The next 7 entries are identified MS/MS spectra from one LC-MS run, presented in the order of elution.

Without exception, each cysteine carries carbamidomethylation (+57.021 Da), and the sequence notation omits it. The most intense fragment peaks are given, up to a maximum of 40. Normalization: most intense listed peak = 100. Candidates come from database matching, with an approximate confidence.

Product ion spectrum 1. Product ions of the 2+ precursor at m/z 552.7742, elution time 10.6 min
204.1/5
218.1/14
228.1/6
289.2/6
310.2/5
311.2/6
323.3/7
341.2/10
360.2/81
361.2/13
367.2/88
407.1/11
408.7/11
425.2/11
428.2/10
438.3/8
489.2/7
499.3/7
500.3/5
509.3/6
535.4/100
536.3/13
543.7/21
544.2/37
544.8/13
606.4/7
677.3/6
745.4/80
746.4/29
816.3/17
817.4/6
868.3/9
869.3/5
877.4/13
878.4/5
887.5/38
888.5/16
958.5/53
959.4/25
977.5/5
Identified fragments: 218.1 -> y2 +AK, 289.2 -> y3 +A, 360.2 -> y4 +A, 606.4 -> y6 +MD, 677.3 -> y7 +A, 877.4 -> y9 +AE, 228.1 -> b2 +AR, 428.2 -> b4 +AE, 499.3 -> b5 +A, 745.4 -> b7 +MD, 816.3 -> b8 +A, 408.7 -> b8(2+), 887.5 -> b9 +A, 958.5 -> b10 +A, 544.2 -> prec-H2O(2+), 361.2 -> y4+i, 746.4 -> b7+i, 817.4 -> b8+i, 878.4 -> y9+i, 888.5 -> b9+i, 959.4 -> b10+i
Proposed peptides:
- ARAEAMDAAAK | 99%
Protein: Malonyl-CoA:ACP transacylase (MAT) domain-containing protein (AB1Y20_014142, A0AB34IFB6)

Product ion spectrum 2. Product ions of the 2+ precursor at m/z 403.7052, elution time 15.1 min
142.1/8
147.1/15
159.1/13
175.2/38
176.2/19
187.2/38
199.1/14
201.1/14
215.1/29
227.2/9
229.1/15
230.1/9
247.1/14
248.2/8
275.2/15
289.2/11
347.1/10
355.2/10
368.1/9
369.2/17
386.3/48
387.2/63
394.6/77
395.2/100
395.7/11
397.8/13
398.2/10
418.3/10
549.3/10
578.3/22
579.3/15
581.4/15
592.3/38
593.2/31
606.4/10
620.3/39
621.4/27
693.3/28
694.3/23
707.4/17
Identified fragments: 147.1 -> y1 +K, 347.1 -> y3 +AE, 549.3 -> y5 +AM, 275.2 -> y5(2+), 620.3 -> y6 +A, 707.4 -> y7 +S, 187.2 -> b2 +VS, 159.1 -> a2, 395.2 -> prec-H2O(2+)
Proposed peptides:
- VSAAMAEK | 95%
Protein: UMP-CMP kinase (AB1Y20_013630, A0AB34IH69)

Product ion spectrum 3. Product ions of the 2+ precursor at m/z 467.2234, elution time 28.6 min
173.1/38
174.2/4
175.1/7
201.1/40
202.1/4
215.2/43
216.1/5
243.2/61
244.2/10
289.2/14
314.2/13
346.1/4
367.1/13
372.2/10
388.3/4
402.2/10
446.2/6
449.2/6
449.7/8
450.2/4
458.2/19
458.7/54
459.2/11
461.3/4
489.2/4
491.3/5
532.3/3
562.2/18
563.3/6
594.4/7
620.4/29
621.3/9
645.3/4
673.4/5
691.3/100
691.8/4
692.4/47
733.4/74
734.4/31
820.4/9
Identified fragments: 175.1 -> y1 +R, 289.2 -> y2 +N, 402.2 -> y3 +L, 562.2 -> y4 +C, 691.3 -> y5 +E, 346.1 -> y5(2+), 820.4 -> y6 +E, 243.2 -> b2 +LE, 372.2 -> b3 +E, 532.3 -> b4 +C, 645.3 -> b5 +L, 673.4 -> y5-H2O, 215.2 -> a2, 458.7 -> prec-H2O(2+), 563.3 -> y4+i
Proposed peptides:
- LEECLNR | 99%
Protein: Transmembrane protein 242 (AB1Y20_000920, A0AB34K6A3)

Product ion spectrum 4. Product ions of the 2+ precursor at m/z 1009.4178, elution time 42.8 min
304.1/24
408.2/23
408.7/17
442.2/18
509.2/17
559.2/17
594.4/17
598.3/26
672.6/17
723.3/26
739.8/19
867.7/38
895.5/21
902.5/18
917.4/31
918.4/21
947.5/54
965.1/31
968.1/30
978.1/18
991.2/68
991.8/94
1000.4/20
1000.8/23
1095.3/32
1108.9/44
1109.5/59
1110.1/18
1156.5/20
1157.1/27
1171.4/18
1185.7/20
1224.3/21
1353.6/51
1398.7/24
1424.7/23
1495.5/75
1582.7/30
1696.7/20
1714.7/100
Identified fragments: 304.1 -> y2 +ER, 1095.3 -> y9, 1224.3 -> y10 +E, 1353.6 -> y11 +E, 1424.7 -> y12 +A, 1495.5 -> y13 +A, 1582.7 -> y14 +S, 917.4 -> y16(2+) +NH, 594.4 -> b6, 1714.7 -> b16, 559.2 -> y5-H2O, 1696.7 -> b16-H2O, 408.2 -> a4, 1000.4 -> prec-H2O(2+)
Proposed peptides:
- IANHSAAEEEEEMSADER | 90%
Protein: Cilia- and flagella-associated protein 36 (AB1Y20_014720, A0AB34IDY0)

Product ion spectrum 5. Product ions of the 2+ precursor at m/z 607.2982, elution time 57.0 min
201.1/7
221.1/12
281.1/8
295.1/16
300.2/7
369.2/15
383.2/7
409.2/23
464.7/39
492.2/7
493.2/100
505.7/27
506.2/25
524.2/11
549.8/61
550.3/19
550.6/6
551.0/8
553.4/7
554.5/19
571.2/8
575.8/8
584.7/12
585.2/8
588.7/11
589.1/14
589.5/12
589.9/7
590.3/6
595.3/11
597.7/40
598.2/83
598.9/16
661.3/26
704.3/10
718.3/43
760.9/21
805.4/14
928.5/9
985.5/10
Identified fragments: 409.2 -> y3 +YAR, 524.2 -> y4 +D, 661.3 -> y5 +H, 718.3 -> y6 +G, 928.5 -> y8 +PL, 464.7 -> y8(2+), 985.5 -> y9 +G, 493.2 -> y9(2+), 549.8 -> y10(2+) +L, 383.2 -> b4, 553.4 -> b6 +LG, 805.4 -> b8 +HD, 506.2 -> y4-H2O, 201.1 -> a2, 598.2 -> prec-H2O(2+)
Proposed peptides:
- DLGPLGHDYAR | 99%
Protein: Cysteinyl-tRNA ligase anticodon binding domain-containing protein (AB1Y20_005677, A0AB34J786)

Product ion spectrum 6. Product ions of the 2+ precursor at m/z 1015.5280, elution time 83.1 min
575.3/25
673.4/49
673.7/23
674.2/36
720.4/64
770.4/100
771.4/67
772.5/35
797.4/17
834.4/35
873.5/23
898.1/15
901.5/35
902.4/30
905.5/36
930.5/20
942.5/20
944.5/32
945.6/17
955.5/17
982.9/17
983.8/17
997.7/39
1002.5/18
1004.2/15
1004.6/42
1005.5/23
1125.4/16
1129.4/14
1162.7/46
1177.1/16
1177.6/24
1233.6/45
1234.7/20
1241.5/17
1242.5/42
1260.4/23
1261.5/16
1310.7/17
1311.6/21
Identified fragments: 720.4 -> y6, 834.4 -> y7 +N, 905.5 -> y8 +A, 1004.6 -> y9 +V, 1162.7 -> y11 +SA, 1233.6 -> y12 +A, 797.4 -> b10, 955.5 -> b12 +AS, 1310.7 -> b16, 1005.5 -> y9+i, 1234.7 -> y12+i
Proposed peptides:
- IVAGGTAGAVASAVANPTDLM(+15.99)K | 90%
Protein: Uncharacterized protein (AB1Y20_004965, A0AB34J4K9)

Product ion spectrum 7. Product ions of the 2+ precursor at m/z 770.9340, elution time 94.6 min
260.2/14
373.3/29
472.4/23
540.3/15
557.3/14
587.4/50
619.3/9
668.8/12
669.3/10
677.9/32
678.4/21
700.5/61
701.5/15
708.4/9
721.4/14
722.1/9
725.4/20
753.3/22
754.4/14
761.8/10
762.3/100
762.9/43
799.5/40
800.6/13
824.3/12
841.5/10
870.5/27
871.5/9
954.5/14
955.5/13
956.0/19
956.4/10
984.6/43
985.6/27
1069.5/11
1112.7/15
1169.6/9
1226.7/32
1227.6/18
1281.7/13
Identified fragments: 260.2 -> y2 +LK, 373.3 -> y3 +L, 472.4 -> y4 +V, 587.4 -> y5 +D, 700.5 -> y6 +I, 799.5 -> y7 +V, 870.5 -> y8 +A, 984.6 -> y9 +N, 1112.7 -> y10 +Q, 1226.7 -> y11 +N, 677.9 -> y12(2+) +Q, 721.4 -> y13(2+) +S, 557.3 -> b5, 841.5 -> b8 +NAV, 954.5 -> b9 +I, 1069.5 -> b10 +D, 1281.7 -> b12 +VL, 668.8 -> y12-H2O(2+), 540.3 -> b5-NH3, 725.4 -> b7-NH3, 824.3 -> b8-NH3, 762.3 -> prec-H2O(2+), 762.9 -> prec-NH3(2+), 701.5 -> y6+i, 800.6 -> y7+i, 871.5 -> y8+i, 985.6 -> y9+i, 1227.6 -> y11+i
Proposed peptides:
- VSQNQNAVIDVLLK | 99%
Protein: V-type proton ATPase subunit G (AB1Y20_000924, A0AB34K674)

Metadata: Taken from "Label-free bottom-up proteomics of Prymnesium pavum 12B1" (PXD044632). organism=Prymnesium parvum. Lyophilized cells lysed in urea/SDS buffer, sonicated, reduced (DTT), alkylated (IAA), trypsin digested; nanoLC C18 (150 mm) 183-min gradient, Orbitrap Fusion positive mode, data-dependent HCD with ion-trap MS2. Conditions of this sample: strain: 12B1; material: lyophilized cell pellet; extract: tryptic peptides (urea/SDS lysate). Protein cleavage by trypsin. Instrument and fragmentation method: Orbitrap Fusion, CID. Fragment m/z values are accurate only to about 0.5.